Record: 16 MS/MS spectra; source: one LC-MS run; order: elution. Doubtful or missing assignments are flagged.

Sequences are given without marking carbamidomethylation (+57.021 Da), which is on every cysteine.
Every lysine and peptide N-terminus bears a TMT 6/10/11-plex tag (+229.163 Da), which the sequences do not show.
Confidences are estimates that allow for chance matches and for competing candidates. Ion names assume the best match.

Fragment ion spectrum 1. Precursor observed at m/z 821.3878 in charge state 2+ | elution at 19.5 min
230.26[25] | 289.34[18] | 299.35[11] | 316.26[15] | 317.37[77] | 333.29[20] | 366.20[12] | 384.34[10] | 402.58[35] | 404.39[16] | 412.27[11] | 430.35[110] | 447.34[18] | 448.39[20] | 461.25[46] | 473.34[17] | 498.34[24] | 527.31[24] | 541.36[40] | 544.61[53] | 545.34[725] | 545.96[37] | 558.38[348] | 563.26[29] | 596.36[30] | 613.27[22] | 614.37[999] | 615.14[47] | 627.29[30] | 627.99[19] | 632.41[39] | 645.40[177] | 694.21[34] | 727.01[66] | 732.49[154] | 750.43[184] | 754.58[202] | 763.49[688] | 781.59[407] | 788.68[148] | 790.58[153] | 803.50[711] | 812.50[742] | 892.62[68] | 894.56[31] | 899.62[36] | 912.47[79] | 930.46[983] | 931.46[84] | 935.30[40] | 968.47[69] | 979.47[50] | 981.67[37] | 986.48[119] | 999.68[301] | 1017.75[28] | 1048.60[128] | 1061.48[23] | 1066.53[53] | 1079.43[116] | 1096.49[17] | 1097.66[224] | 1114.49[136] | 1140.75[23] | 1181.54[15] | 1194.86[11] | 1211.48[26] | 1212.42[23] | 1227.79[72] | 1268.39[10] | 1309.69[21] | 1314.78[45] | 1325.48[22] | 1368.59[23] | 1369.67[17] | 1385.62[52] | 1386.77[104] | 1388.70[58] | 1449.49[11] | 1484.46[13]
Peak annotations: b1 at 317.37 | y3 at 333.29 | b2 at 430.35 | y5 at 461.25 | b3-H2O at 527.31 | y6-NH3 at 541.36 | b3 at 545.34 | y6 at 558.38 | b4-H3PO4 at 614.37 | y7-H2O at 627.29 | y7 at 645.40 | y8 at 732.49 | b6-H2O at 892.62 | b7-H3PO4 at 899.62 | y10-H2O at 912.47 | y10 at 930.46 | y10 M+1 at 931.46 | b7-H2O at 979.47 | b8-H3PO4 at 986.48 | y11-H3PO4 at 999.68 | b8-H2O at 1066.53 | y11-H2O at 1079.43 | y11 at 1097.66 | y12-H3PO4 at 1114.49 | b10-H3PO4 at 1140.75 | b11-H3PO4 at 1211.48 | y13-H3PO4 at 1227.79 | b11 at 1309.69 | b13-H3PO4 at 1369.67
Candidate peptides:
1. SLDS[Phospho]PTSSPGAGTR: high
Modifications: phosphorylation on S4; Mass error: +0.0 ppm; Bonds covered: 9 of 13

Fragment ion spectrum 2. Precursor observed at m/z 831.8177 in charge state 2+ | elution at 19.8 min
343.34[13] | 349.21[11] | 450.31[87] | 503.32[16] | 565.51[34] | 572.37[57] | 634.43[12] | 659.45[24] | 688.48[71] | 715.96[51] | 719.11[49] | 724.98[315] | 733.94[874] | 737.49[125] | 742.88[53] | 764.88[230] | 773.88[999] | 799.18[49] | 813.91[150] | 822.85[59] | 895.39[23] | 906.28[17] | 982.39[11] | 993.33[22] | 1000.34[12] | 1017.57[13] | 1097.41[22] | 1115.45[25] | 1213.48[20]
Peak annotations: b1 at 343.34 | y3 at 349.21 | y4 at 450.31 | b2 at 503.32 | y5 at 565.51 | b3-H3PO4 at 572.37 | y6-H3PO4 at 634.43 | b4-H3PO4 at 659.45 | precursor-H2O 2+ at 822.85 | y9-H3PO4 at 895.39 | y9 at 993.33 | b7-H3PO4 at 1000.34 | b8-H3PO4 at 1115.45 | b8 at 1213.48
Candidate peptides:
1. LCS[Phospho]SSSS[Phospho]DTSSR: low
2. LCS[Phospho]SSS[Phospho]SDTSSR: very low
3. LCS[Phospho]SS[Phospho]SSDTSSR: very low
Positional isomers that this scan does not fully resolve.

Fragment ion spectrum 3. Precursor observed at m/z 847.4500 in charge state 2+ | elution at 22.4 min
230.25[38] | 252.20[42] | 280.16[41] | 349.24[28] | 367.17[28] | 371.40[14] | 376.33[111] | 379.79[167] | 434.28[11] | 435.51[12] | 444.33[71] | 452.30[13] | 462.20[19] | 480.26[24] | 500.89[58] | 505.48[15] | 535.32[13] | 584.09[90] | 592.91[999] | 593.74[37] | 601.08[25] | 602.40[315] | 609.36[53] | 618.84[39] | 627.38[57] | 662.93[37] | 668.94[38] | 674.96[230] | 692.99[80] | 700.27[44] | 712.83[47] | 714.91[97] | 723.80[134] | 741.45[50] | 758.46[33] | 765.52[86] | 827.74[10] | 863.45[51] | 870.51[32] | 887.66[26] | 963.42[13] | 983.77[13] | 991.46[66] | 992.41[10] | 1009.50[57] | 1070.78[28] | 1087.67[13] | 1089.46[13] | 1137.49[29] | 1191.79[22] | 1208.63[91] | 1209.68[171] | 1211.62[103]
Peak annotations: -
Candidate peptides: unknown

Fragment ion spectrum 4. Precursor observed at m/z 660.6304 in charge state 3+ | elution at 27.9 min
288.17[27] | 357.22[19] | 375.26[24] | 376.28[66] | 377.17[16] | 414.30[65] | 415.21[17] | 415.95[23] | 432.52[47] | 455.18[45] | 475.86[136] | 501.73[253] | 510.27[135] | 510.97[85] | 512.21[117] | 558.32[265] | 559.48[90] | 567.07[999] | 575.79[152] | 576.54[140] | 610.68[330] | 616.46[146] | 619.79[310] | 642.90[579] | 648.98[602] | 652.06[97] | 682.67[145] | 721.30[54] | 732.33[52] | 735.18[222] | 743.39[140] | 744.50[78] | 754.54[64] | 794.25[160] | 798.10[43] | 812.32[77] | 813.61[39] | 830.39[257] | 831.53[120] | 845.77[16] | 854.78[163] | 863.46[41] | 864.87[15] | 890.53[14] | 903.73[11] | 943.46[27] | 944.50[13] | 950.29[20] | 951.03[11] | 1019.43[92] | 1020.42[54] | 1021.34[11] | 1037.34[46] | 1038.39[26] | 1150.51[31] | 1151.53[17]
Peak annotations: y2 at 288.17 | y3-H3PO4 at 357.22 | y4-H3PO4 at 414.30 | y4-H3PO4 M+1 at 415.21 | y8 2+ at 415.95 | y3 at 455.18 | b6 2+ at 475.86 | y11-H3PO4 2+ at 510.27 | y4 at 512.21 | y6-H3PO4 at 558.32 | b8-H2O 2+ at 567.07 | b8 2+ at 575.79 | b9-H2O 2+ at 610.68 | y12 2+ at 616.46 | b9 2+ at 619.79 | b11-H2O 2+ at 682.67 | a4 at 721.30 | b12 2+ at 735.18 | y7 at 743.39 | y7 M+1 at 744.50 | b13-H2O 2+ at 754.54 | b14-H3PO4 2+ at 798.10 | y8-H2O at 812.32 | y8 at 830.39 | y8 M+1 at 831.53 | b15-H3PO4 2+ at 854.78 | b5 at 863.46 | y9 at 943.46 | y9 M+1 at 944.50 | b7-H2O or y11-H3PO4 at 1019.43 | b7 at 1037.34 | b7 M+1 at 1038.39 | b8 at 1150.51 | b8 M+1 at 1151.53
Candidate peptides:
1. EQMMNSSISSGSGS[Phospho]LR: medium
2. EQMMNSSISS[Phospho]GSGSLR: very low
3. EQMMNSSISSGS[Phospho]GSLR: very low
Positional isomers that this scan does not fully resolve.

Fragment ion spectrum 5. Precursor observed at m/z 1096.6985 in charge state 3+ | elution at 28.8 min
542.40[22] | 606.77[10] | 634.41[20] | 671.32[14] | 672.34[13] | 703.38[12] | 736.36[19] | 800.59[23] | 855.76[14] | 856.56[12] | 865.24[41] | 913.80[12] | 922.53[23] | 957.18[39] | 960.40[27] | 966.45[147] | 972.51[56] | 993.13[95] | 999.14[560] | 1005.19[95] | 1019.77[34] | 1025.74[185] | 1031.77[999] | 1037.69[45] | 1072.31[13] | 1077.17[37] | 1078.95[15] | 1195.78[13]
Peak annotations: -
Candidate peptides: unassigned

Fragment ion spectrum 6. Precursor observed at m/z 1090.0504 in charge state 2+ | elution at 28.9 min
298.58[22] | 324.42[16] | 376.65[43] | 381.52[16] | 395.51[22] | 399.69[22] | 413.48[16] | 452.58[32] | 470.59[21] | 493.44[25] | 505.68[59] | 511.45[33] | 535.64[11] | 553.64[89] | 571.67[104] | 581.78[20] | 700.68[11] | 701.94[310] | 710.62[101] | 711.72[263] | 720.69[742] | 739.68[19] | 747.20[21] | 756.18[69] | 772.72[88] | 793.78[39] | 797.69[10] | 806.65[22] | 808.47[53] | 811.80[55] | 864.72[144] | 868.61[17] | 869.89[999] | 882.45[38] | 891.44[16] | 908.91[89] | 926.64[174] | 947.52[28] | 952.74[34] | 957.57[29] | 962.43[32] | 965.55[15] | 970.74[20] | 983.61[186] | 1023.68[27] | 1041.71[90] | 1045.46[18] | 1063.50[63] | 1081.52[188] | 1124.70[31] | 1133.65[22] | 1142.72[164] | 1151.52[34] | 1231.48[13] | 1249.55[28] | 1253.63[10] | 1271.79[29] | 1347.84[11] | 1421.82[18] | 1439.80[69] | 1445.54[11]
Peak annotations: -
Candidate peptides: unassigned

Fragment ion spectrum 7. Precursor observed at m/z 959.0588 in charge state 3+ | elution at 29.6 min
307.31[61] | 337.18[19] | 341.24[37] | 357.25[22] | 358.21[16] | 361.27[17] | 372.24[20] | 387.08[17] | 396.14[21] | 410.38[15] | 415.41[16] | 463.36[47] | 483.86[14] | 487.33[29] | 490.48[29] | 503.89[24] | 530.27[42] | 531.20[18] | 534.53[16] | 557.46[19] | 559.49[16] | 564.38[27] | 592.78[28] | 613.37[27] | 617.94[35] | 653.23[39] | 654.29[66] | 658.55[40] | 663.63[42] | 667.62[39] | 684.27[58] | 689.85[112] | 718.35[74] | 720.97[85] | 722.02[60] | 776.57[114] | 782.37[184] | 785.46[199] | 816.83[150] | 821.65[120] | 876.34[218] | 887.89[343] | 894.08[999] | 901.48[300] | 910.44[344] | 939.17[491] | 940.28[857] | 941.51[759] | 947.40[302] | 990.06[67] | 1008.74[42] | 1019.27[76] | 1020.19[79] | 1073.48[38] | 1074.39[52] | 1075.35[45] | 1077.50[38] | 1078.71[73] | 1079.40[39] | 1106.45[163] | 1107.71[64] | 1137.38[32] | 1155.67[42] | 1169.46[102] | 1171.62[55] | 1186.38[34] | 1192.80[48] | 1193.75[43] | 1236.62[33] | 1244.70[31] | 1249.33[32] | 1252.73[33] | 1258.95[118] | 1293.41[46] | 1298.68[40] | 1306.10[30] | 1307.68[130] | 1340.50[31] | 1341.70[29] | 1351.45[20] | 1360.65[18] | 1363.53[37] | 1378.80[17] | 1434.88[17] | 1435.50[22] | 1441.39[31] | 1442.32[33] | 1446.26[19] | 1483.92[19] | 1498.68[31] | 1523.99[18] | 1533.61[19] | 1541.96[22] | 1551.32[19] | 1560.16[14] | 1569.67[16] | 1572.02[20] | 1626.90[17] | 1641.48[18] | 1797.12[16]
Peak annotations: b2 at 372.24 | b3 at 487.33 | b4 at 654.29 | b5-H3PO4 at 684.27 | b12 2+ or b20-H3PO4 3+ at 720.97 | y15-H3PO4 2+ or b14-H2O 2+ at 776.57 | b5 at 782.37 | b14 2+ at 785.46 | y15-NH3 2+ or y15-H2O 2+ at 816.83 | b16-H2O 2+ at 876.34 | y8 at 1019.27 | y9 at 1106.45 | y10-H3PO4 at 1137.38 | b9 at 1169.46 | y23 2+ at 1252.73 | b23-H3PO4 2+ at 1258.95 | b23-H2O 2+ at 1298.68 | b23 2+ at 1307.68 | b11 at 1340.50 | b12 at 1441.39 | b12 M+1 at 1442.32 | b13 at 1498.68 | b14 at 1569.67
Candidate peptides:
1. AADS[Phospho]QNSGEGNTGAAESS[Phospho]FSQEVSR: low
2. AADS[Phospho]QNSGEGNTGAAESSFS[Phospho]QEVSR: very low
3. AADS[Phospho]QNSGEGNTGAAES[Phospho]SFSQEVSR: very low
4. AADSQNS[Phospho]GEGNTGAAESS[Phospho]FSQEVSR: very low
Positional isomers that this scan does not fully resolve.

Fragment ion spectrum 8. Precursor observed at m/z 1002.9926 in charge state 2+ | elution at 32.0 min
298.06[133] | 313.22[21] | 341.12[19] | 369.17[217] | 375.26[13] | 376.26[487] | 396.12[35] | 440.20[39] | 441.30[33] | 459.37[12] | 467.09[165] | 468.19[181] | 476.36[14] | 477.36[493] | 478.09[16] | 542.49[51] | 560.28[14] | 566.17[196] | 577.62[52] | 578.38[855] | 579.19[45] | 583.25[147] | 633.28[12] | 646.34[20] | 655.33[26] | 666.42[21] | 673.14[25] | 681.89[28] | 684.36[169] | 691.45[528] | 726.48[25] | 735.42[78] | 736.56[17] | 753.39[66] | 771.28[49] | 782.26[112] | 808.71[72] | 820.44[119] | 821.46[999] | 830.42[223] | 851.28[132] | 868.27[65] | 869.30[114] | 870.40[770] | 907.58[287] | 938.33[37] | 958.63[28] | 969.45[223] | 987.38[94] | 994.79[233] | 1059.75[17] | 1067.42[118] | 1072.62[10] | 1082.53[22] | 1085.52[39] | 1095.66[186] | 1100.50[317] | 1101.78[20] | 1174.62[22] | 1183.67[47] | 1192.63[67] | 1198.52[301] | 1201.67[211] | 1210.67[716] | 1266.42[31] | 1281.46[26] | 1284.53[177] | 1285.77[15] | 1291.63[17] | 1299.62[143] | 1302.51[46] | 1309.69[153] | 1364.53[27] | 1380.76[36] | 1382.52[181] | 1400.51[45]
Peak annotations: -
Candidate peptides: no peptide assigned

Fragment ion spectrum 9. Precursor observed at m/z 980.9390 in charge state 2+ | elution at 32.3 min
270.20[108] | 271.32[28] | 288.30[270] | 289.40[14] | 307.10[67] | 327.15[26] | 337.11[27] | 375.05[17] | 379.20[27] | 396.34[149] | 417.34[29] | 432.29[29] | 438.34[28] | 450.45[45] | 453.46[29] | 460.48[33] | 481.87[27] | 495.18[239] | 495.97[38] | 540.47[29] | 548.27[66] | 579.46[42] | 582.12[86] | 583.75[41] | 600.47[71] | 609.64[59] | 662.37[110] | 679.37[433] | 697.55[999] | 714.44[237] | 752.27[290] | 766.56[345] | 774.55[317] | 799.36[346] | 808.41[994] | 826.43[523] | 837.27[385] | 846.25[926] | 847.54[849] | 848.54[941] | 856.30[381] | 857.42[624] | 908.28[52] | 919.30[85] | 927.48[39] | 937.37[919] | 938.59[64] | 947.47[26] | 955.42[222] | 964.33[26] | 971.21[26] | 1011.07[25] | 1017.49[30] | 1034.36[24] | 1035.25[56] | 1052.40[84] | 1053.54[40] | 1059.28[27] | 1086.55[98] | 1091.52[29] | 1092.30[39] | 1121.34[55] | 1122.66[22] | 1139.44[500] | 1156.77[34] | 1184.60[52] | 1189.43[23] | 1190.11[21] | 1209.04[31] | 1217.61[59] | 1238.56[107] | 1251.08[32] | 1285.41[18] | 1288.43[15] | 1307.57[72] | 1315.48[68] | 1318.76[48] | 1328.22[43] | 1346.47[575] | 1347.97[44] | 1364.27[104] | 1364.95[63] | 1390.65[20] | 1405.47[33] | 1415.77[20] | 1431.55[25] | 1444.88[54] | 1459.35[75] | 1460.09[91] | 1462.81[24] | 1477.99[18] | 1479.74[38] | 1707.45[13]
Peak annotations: -
Candidate peptides: unassigned

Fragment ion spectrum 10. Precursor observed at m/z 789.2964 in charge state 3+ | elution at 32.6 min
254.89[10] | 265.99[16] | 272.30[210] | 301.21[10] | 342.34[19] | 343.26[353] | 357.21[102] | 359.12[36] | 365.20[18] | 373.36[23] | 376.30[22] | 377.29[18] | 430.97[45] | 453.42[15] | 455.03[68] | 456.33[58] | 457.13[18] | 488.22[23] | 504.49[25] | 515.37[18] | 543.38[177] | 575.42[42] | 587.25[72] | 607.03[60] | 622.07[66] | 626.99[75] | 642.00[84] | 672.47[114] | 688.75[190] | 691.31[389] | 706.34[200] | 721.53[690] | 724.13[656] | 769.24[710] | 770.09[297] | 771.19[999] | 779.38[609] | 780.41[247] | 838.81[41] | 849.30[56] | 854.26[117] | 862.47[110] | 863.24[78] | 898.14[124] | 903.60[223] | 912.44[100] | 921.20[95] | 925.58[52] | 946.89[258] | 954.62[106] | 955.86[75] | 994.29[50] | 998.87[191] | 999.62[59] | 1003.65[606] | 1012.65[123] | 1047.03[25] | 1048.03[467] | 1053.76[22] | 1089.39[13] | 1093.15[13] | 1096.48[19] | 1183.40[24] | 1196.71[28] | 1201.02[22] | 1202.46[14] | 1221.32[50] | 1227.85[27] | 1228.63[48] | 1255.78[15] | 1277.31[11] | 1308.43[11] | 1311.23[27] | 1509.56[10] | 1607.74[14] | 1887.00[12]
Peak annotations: -
Candidate peptides: unidentified

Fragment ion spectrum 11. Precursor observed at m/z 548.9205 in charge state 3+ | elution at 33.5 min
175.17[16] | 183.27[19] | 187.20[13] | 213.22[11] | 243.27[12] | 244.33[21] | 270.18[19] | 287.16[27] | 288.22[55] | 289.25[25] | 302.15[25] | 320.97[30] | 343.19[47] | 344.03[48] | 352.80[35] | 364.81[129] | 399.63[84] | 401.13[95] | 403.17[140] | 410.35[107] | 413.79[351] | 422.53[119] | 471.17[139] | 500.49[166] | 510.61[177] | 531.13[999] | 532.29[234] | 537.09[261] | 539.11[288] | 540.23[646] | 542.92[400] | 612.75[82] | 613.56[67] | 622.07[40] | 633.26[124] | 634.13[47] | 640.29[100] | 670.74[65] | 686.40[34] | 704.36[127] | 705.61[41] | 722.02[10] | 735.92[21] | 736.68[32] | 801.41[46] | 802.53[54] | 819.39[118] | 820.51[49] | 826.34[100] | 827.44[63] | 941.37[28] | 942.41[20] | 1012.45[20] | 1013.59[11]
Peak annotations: y2 at 288.22 | y6 2+ at 352.80 | b5-H3PO4 2+ at 364.81 | y7-H2O 2+ at 401.13 | y3 at 403.17 | y7 2+ at 410.35 | b5 2+ at 413.79 | b6-H3PO4 2+ at 422.53 | b6 2+ at 471.17 | y4 at 532.29 | precursor-H2O 3+ at 542.92 | b9-H2O 2+ at 612.75 | y5 at 633.26 | y5 M+1 at 634.13 | b4 at 640.29 | y6 at 704.36 | b11 2+ at 735.92 | y7-H2O at 801.41 | y7 at 819.39 | y7 M+1 at 820.51 | b5 at 826.34 | b5 M+1 at 827.44 | b6 at 941.37 | b6 M+1 at 942.41 | b7 at 1012.45 | b7 M+1 at 1013.59
Candidate peptides:
1. SS[Phospho]VGWDATEDLR: low
2. S[Phospho]SVGWDATEDLR: low
Positional isomers that this scan does not fully resolve.

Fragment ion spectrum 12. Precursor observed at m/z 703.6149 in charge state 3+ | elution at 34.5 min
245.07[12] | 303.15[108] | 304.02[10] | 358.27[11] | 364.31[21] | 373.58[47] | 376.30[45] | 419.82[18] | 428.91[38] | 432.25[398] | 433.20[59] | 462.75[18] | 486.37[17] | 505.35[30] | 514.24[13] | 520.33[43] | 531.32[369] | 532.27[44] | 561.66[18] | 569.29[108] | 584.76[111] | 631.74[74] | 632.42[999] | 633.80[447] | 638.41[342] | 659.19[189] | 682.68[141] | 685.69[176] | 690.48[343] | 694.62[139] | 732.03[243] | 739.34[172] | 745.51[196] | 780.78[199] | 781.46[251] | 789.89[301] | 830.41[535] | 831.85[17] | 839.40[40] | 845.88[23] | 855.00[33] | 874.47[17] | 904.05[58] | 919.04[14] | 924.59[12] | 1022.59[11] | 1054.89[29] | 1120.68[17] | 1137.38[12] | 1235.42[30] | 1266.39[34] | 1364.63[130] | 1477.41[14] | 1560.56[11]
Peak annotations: y2 at 303.15 | y6 2+ at 373.58 | y7-H2O 2+ at 428.91 | y3 at 432.25 | y3 M+1 at 433.20 | y4 at 531.32 | y4 M+1 at 532.27 | b7-H3PO4 2+ at 569.29 | y5 at 632.42 | b8-H3PO4 2+ at 633.80 | b8 2+ at 682.68 | b9-H3PO4 2+ at 690.48 | b9 2+ at 739.34 | y6 at 745.51 | b10-H2O 2+ at 780.78 | b10 2+ at 789.89 | b11-H2O 2+ at 830.41 | b11 2+ at 839.40 | b12-H3PO4 2+ at 855.00 | y7 at 874.47 | b12 2+ at 904.05 | b7-H3PO4 at 1137.38 | b7 at 1235.42 | b8-H3PO4 at 1266.39 | b8 at 1364.63
Candidate peptides:
1. Y[Phospho]YSDS[Phospho]DDELTVEQR: very low
2. YYS[Phospho]DS[Phospho]DDELTVEQR: very low
3. Y[Phospho]YS[Phospho]DSDDELTVEQR: very low
4. YY[Phospho]SDS[Phospho]DDELTVEQR: very low
Positional isomers that this scan does not fully resolve.

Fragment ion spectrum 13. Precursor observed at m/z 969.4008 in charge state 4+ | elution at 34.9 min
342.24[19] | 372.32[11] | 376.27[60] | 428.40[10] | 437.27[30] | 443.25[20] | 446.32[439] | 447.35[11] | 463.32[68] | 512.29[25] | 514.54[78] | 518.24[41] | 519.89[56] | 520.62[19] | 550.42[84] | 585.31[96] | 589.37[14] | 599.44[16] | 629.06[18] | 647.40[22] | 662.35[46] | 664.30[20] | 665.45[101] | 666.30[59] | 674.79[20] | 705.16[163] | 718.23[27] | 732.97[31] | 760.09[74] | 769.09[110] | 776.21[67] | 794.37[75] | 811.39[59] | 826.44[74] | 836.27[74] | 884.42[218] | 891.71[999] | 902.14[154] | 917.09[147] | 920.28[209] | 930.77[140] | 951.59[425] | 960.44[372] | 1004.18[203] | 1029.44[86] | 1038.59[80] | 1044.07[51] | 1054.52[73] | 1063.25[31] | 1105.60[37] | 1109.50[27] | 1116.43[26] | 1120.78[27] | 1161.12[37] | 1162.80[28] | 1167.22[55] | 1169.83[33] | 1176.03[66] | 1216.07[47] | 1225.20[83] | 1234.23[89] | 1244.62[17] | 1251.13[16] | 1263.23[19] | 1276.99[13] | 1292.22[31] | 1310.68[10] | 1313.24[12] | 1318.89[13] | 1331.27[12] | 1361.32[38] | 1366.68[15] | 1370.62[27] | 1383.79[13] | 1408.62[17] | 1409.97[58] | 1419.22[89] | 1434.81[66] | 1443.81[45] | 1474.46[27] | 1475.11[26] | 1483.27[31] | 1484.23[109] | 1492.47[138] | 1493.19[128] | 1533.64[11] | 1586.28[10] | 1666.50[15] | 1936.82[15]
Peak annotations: y1 at 376.27 | b2-H3PO4 at 428.40 | y6 2+ or y2-NH3 at 446.32 | y2 at 463.32 | y7 2+ at 519.89 | y3 at 550.42 | a3 at 585.31 | y4-H2O at 647.40 | b4-H3PO4 at 662.35 | y4 at 665.45 | y11 2+ at 705.16 | y12 2+ at 769.09 | y5 at 794.37 | b13 2+ at 884.42 | y6 at 891.71 | y16-H2O 2+ at 951.59 | y16 2+ at 960.44 | y17 2+ at 1004.18 | y7 at 1038.59 | y18 2+ at 1054.52 | y8 at 1109.50 | b19-H2O 2+ at 1161.12 | y20 2+ at 1162.80 | b20-H2O 2+ at 1225.20 | b20 2+ at 1234.23 | b24 2+ at 1419.22 | b25-H3PO4 2+ at 1443.81 | b26-H3PO4 2+ or b25 2+ at 1492.47
Candidate peptides:
1. T[Phospho]DSFS[Phospho]SM[Oxidation]TSDSDTTSPTGQQPSDAFPEDSSK: very low
2. T[Phospho]DSFSS[Phospho]M[Oxidation]TSDSDTTSPTGQQPSDAFPEDSSK: very low
3. T[Phospho]DSFSSM[Oxidation]TS[Phospho]DSDTTSPTGQQPSDAFPEDSSK: very low
4. T[Phospho]DSFSSM[Oxidation]T[Phospho]SDSDTTSPTGQQPSDAFPEDSSK: very low
Positional isomers that this scan does not fully resolve.

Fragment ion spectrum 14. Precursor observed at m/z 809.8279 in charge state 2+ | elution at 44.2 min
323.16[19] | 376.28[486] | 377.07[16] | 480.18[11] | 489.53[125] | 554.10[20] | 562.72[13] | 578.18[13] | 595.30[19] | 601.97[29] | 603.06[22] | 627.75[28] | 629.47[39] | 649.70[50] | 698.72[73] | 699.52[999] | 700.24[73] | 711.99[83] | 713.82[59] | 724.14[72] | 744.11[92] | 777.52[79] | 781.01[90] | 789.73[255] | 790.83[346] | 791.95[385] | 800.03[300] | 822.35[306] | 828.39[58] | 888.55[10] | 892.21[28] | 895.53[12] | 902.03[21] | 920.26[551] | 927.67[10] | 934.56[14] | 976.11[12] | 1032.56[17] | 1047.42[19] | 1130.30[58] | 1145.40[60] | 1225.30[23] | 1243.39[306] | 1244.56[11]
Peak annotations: -
Candidate peptides: unidentified

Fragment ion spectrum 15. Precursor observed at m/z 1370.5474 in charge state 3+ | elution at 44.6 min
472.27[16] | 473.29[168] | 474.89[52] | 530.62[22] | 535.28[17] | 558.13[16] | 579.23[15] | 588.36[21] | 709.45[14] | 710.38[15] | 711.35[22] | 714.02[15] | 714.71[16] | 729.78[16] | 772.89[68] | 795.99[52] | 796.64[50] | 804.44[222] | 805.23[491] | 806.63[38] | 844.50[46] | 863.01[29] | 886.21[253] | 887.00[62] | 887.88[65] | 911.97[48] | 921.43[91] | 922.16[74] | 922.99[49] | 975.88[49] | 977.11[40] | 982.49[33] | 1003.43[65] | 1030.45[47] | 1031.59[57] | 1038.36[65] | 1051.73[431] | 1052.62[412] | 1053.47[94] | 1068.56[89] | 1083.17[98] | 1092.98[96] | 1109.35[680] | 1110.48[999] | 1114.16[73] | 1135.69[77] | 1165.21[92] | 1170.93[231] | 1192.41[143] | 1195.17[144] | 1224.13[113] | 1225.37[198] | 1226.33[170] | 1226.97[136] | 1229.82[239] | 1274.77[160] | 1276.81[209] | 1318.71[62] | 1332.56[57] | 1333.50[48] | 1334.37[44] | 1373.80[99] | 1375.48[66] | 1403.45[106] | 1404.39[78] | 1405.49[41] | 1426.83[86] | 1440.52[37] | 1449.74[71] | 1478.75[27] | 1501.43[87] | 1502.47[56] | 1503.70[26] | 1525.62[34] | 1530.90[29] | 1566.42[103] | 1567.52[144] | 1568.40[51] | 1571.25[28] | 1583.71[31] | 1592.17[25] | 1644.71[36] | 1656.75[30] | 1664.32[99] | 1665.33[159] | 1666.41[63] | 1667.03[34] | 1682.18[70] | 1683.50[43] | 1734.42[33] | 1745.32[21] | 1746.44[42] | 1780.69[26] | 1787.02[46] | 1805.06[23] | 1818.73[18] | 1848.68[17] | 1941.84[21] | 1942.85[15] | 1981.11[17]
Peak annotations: -
Candidate peptides: none found

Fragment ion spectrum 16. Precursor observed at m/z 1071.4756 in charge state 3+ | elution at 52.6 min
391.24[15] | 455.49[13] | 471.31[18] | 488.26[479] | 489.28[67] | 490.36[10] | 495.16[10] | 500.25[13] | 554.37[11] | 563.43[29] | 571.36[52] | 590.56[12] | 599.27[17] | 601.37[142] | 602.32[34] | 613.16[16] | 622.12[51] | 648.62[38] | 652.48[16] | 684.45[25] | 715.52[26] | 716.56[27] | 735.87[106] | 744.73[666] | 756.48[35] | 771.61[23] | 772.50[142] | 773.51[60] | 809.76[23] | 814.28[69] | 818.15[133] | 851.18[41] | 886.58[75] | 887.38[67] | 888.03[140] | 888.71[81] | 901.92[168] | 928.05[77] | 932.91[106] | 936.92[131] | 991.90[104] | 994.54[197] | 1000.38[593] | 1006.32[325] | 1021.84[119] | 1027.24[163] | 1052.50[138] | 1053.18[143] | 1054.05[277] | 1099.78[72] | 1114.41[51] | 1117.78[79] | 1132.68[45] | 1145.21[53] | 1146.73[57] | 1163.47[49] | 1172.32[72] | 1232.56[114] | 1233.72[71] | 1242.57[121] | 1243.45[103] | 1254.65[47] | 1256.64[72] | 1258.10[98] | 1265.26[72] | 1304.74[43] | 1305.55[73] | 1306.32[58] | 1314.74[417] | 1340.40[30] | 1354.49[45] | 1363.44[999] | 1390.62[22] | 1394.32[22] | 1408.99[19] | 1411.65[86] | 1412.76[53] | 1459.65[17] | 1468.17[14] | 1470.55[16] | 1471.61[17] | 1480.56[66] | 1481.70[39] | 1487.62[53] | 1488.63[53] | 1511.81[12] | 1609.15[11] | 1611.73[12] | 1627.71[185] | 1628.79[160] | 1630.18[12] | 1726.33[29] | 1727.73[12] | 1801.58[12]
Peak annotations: y3 at 391.24 | y4 at 488.26 | y4 M+1 at 489.28 | b3 at 571.36 | y5 at 601.37 | y5 M+1 at 602.32 | b4 at 684.45 | y6 at 715.52 | y14 2+ at 744.73 | b5 at 771.61 | y7 at 772.50 | y7 M+1 at 773.51 | y15 2+ at 818.15 | b6 at 886.58 | y17-H3PO4 2+ at 888.03 | y17-H2O 2+ at 928.05 | y17 2+ at 936.92 | b19 2+ at 1163.47 | y11 at 1232.56 | y11 M+1 at 1233.72 | b10-H3PO4 at 1242.57 | b10-H3PO4 M+1 at 1243.45 | y23 2+ at 1265.26 | b23 2+ at 1363.44 | y13 at 1390.62 | b11 or b24 2+ at 1411.65 | y14 at 1487.62 | y14 M+1 at 1488.63 | b13-H3PO4 at 1627.71 | b13-H3PO4 M+1 at 1628.79
Candidate peptides:
1. LLDLSDS[Phospho]TSVAS[Phospho]FPSADETDGNLPESR: low
2. LLDLS[Phospho]DSTSVAS[Phospho]FPSADETDGNLPESR: very low
3. LLDLSDSTS[Phospho]VAS[Phospho]FPSADETDGNLPESR: very low
4. LLDLSDST[Phospho]SVAS[Phospho]FPSADETDGNLPESR: very low
Positional isomers that this scan does not fully resolve.

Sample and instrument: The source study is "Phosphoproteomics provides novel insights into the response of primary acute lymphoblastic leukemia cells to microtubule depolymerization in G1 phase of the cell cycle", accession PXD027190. Material from Homo sapiens was analysed. RIPA lysis, FASP trypsin/LysC digestion, TMT10-plex labelling, TiO2 and Fe-NTA phosphopeptide enrichment, basic pH RP fractionation into 18 super-fractions, nanoLC C18, Orbitrap Fusion Lumos SPS-MS3. The sample: strain: ALL-5 primary acute lymphoblastic leukemia cells; material: cells (G1 phase, elutriated); health: acute lymphoblastic leukemia; medium: Iscove's Modified Dulbecco's Medium with supplements; extract: phosphopeptide enriched (TiO2 and Fe-NTA). Proteins were digested with trypsin. Acquisition instrument: Orbitrap Fusion Lumos. Low-resolution MS/MS; allow 0.5 m/z on fragment masses.